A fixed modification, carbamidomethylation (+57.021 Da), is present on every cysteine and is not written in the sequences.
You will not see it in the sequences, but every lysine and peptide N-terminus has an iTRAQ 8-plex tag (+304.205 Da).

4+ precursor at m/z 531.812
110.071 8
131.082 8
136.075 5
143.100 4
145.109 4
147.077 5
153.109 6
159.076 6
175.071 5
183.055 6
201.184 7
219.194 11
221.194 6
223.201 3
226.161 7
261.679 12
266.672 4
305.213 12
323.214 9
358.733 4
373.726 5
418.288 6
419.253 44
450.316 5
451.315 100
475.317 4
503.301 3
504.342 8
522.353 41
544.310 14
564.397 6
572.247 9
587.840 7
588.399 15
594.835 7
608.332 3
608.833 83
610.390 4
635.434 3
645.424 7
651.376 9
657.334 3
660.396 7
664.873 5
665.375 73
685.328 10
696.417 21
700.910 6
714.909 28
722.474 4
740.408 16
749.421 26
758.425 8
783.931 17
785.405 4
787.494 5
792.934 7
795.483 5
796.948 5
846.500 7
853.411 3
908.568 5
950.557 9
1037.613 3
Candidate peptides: {"NILAAYHELVSSAK": "99%"}
Modified residues: only the fixed ones; Theoretical neutral mass: 2123.2200 Da; Share of listed intensity explained: 74%; Backbone bonds with an ion: 12 of 13
Interpreted peaks: [(110.071, "imm. H"), (131.082, "int(SA-CO)"), (136.075, "imm. Y"), (147.077, "int(SS-CO)"), (159.076, "int(SA)"), (175.071, "int(SS)"), (226.161, "y1^2+"), (261.679, "y2^2+"), (305.213, "cleaved tag"), (419.253, "b1"), (451.315, "y1"), (504.342, "a2"), (522.353, "y2"), (544.310, "b7^2+"), (587.840, "y8^2+"), (608.833, "b8^2+"), (645.424, "b3"), (665.375, "b9^2+"), (696.417, "y4"), (714.909, "b10^2+"), (740.408, "y11^2+"), (749.421, "b11-H2O^2+"), (758.425, "b11^2+"), (787.494, "b5"), (792.934, "b12-H2O^2+"), (795.483, "y5"), (796.948, "y12^2+"), (908.568, "y6"), (950.557, "b6"), (1037.613, "y7")]

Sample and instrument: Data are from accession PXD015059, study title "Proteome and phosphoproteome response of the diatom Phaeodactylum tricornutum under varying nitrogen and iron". organism=Phaeodactylum tricornutum. Recorded for this sample: material: cells. Proteolysis: trypsin. Instrument of acquisition: LTQ Orbitrap Velos.